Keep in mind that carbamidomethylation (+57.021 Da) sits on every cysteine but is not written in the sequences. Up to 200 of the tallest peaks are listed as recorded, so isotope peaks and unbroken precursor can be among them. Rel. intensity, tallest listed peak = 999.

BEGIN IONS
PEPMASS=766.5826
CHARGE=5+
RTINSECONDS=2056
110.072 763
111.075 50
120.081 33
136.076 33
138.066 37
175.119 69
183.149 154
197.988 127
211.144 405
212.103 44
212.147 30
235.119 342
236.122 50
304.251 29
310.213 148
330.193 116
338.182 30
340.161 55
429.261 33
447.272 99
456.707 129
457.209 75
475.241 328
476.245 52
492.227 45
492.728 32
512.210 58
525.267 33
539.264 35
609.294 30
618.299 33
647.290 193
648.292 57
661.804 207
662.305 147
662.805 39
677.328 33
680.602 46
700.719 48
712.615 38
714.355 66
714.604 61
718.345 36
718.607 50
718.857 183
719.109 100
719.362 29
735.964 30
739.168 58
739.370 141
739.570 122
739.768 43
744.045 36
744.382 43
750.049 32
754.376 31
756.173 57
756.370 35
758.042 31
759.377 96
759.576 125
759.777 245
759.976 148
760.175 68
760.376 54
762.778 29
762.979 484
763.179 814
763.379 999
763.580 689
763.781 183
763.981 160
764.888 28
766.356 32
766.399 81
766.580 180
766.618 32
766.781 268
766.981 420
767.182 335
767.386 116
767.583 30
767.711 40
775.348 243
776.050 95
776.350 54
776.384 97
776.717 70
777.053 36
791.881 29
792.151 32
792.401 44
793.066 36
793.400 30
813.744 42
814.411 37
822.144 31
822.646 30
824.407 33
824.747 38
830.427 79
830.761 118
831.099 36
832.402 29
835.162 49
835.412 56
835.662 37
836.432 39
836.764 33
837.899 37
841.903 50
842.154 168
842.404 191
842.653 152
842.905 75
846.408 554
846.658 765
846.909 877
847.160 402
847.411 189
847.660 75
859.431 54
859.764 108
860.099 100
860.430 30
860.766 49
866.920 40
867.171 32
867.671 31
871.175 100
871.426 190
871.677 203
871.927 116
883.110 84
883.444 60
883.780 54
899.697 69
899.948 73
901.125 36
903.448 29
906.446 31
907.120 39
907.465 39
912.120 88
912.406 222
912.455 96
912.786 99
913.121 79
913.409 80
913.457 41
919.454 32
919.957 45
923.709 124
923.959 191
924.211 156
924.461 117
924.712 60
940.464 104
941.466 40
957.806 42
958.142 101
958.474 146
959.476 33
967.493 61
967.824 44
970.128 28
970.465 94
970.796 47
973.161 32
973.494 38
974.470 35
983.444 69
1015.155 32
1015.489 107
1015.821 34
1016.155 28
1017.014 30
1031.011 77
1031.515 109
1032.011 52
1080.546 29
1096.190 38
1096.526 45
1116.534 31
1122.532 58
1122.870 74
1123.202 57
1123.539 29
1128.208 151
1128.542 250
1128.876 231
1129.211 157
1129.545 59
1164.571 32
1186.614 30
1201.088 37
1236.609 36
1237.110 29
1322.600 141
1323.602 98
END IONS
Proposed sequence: HPLVPNQGDHSAHLPRPQQHFLPNQAHQGDHYR
Posterior probability: 99%
Alternatives: none
Chemical formula: C168H246N58O47
Error: +3.2 ppm
Intensity explained: 53%
Cleavages seen: 21 of 32
Organism: Homo sapiens
Fragment assignments: 175.119 (y1), 338.182 (y2), 475.241 (y3), 647.290 (y5), 775.348 (y6), 912.406 (y7), 456.707 (y7 2+), 983.444 (y8), 492.227 (y8 2+), 1322.600 (y11), 661.804 (y11 2+), 718.345 (y12 2+), 791.881 (y13 2+), 776.050 (y19 3+), 813.744 (y20 3+), 859.431 (y21 3+), 883.110 (y22 3+), 912.120 (y23 3+), 957.806 (y24 3+), 1015.155 (y26 3+), 1128.208 (y29 3+), 739.168 (y32 5+), 235.119 (b2), 447.272 (b4), 836.432 (b22 3+), 973.161 (b26 3+), 1080.546 (b29 3+), 1164.571 (b31 3+), 330.193 (b3-H2O), 429.261 (b4-H2O), 940.464 (b9-H2O), 539.264 (b10-H2O 2+), 618.299 (b12-H2O 2+), 762.979 (precursor-H2O 5+), 763.179 (precursor-NH3 5+), 766.580 (precursor 5+), 310.213 (internal PLV), 340.161 (internal PNQ), 512.210 (internal PNQGD), 110.072 (immonium H), 120.081 (immonium F), 136.076 (immonium Y), 111.075 (immonium H M+1), 236.122 (b2 M+1), 457.209 (y7 2+ M+1), 476.245 (y3 M+1), 492.728 (y8 2+ M+1), 648.292 (y5 M+1), 662.305 (y11 2+ M+1), 662.805 (y11 2+ M+2), 739.370 (y32 5+ M+1), 739.570 (y32 5+ M+2), 739.768 (y32 5+ M+3), 763.379 (precursor-NH3 5+ M+1), 763.580 (precursor-NH3 5+ M+2), 763.781 (precursor-NH3 5+ M+3), 766.781 (precursor 5+ M+1), 766.981 (precursor 5+ M+2), 767.182 (precursor 5+ M+3), 776.350 (y6 M+1), 776.384 (y19 3+ M+1), 776.717 (y19 3+ M+2), 777.053 (y19 3+ M+3), 836.764 (b22 3+ M+1), 859.764 (y21 3+ M+1), 860.099 (y21 3+ M+2), 860.430 (y21 3+ M+3), 883.444 (y22 3+ M+1), 883.780 (y22 3+ M+2), 912.455 (y23 3+ M+1), 912.786 (y23 3+ M+2), 913.121 (y23 3+ M+3), 941.466 (b9-H2O M+1), 958.142 (y24 3+ M+1), 958.474 (y24 3+ M+2), 973.494 (b26 3+ M+1), 1015.489 (y26 3+ M+1), 1015.821 (y26 3+ M+2), 1016.155 (y26 3+ M+3), 1128.542 (y29 3+ M+1), 1128.876 (y29 3+ M+2), 1129.211 (y29 3+ M+3), 1323.602 (y11 M+1)

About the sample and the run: Source species: Homo sapiens. Sample details: strain: HEK293; material: cells; fraction: 06. The sample was digested using trypsin. Peptide fragmentation: HCD.